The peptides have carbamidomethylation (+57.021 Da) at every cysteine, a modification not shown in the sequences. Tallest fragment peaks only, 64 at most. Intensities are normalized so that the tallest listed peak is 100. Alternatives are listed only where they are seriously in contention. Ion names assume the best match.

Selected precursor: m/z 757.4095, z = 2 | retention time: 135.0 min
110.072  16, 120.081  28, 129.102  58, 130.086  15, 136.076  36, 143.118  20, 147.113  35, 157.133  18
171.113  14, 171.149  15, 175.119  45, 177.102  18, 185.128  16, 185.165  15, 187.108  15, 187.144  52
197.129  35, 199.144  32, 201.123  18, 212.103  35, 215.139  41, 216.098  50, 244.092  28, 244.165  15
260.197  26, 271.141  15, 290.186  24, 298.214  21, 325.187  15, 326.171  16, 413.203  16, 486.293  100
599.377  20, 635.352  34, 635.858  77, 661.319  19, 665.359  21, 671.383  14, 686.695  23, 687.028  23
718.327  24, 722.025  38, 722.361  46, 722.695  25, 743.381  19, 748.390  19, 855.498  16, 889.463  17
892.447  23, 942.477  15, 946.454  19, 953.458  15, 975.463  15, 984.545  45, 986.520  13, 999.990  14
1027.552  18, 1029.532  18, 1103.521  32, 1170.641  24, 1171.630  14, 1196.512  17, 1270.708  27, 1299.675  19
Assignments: y1-18 (129.102), y1-17 (130.086), y1 (147.113), a2 (187.144), b2-18 (197.129), b2 (215.139), y2 (260.197), b3-18 (326.171), b4-18 (413.203), y4 (486.293), y5 (599.377), y7 (855.498), y8 (984.545), y10 (1170.641), y11 (1299.675)
Proposed peptide: LTESVEQQLPEIK [very strong, 99%]
Modified residues: none | Chemical formula: C66H112N16O24 | Measured neutral mass: 1512.804 Da | Order not shown by the fragments: L1-T2, S4-V5, P10-E11

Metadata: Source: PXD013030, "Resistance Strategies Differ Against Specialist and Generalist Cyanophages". Recorded for this sample: organism: Synechococcus; treatment: uninfected. Protease for the digest: trypsin. Fragmentation was carried out by HCD, with Q Exactive as the instrument.